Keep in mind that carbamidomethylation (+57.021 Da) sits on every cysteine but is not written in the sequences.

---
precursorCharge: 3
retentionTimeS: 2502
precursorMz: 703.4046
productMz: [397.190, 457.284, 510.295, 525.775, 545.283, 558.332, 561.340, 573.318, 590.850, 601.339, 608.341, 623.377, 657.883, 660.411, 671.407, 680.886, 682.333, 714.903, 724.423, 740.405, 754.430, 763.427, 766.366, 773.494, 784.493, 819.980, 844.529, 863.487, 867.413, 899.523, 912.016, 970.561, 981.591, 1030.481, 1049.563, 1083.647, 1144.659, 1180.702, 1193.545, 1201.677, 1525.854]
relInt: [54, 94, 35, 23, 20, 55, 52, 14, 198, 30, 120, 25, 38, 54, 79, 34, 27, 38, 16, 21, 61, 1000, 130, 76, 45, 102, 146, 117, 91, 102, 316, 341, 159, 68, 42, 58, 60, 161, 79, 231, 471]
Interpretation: SVVPSIPNLGYHALVSSLVR
Est. probability: 99%
Mods: none
Elemental formula: C96H158N26O27
Calculated monoisotopic mass: 2107.1790 Da
Mass error: +6.2 ppm
Backbone bonds with an ion: 13 of 19
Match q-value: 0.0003
Peak annotations:
- y14^2, 763.427
- y14, 1525.854
- y17^2, 912.016
- y11, 1201.677
- y9, 981.591
- y8, 844.529
- y16^2, 863.487
- y15^2, 819.980
- y4-17, 457.284
- y7, 773.494
- y14-18^2, 754.430
- y10, 1144.659
- y6, 660.411
- y5, 561.340
- y13^2, 714.903
- y12^2, 657.883
- y11^2, 601.339
- int. PNLGYH, 682.333
Apparently also in the isolation window: LLPIADIITPNVK (2+, m/z 703.94): b6 623.377, y6 671.407, y7 784.493, y8 899.523, y9 970.561, y10 1083.647, y11 1180.702

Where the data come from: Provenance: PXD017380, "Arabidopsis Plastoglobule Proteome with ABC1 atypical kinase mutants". Species sampled: Arabidopsis thaliana. Experimental condition: strain: Col-0; time: 2.5 weeks growth; medium: soil, 16 hour photoperiod. The digest was prepared with trypsin. The mass spectrometer was Q Exactive.